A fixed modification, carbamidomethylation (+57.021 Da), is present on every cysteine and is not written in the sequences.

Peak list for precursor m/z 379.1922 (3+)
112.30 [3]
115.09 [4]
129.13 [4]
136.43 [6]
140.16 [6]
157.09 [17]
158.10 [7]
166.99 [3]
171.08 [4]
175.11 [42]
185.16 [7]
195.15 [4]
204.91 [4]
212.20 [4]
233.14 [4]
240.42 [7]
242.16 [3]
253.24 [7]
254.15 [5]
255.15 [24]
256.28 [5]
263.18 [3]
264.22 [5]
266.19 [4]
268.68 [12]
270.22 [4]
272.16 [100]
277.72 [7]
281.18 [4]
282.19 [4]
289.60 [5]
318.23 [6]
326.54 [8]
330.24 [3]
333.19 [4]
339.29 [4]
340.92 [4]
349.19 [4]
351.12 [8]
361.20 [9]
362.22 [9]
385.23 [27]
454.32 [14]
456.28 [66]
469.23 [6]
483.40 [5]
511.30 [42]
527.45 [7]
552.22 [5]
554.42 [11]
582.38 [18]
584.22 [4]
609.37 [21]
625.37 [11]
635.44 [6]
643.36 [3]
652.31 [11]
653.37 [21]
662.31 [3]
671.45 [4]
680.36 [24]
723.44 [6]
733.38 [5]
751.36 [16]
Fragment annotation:
  175.11 y1+
  272.16 y2+
  385.23 y3+
  456.28 y4+
  264.22 y5++
  270.22 b2+
  552.22 b4+
  609.37 b5+
  680.36 b6+
  751.36 b7+
  157.09 y1-H2O+
  255.15 y2-NH3+
  339.29 b3-H3PO4+
  454.32 b4-H3PO4+
  511.30 b5-H3PO4+
  582.38 b6-H3PO4+
  662.31 b6-H2O+
  653.37 b7-H3PO4+
Shortlist:
  LRS[Phospho]DGAAIPR [confident, 99%]
Formula: C44H79N16O17P; Mass error: +0.1 ppm; Bond coverage: 7 of 9; Protein: SLIT-ROBO Rho GTPase-activating protein 3 (SRGAP3, O43295); Order taken from the database: L1-R2, S3-D4

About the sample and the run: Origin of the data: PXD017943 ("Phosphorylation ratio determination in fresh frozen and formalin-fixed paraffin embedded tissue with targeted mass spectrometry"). Sample from Homo sapiens. Sample details: material: fresh frozen brain tissue; clinical group: glioblastoma multiforme. MS/MS acquired on Orbitrap Fusion Lumos. Fragment masses are of low resolution, good to about 0.5 m/z.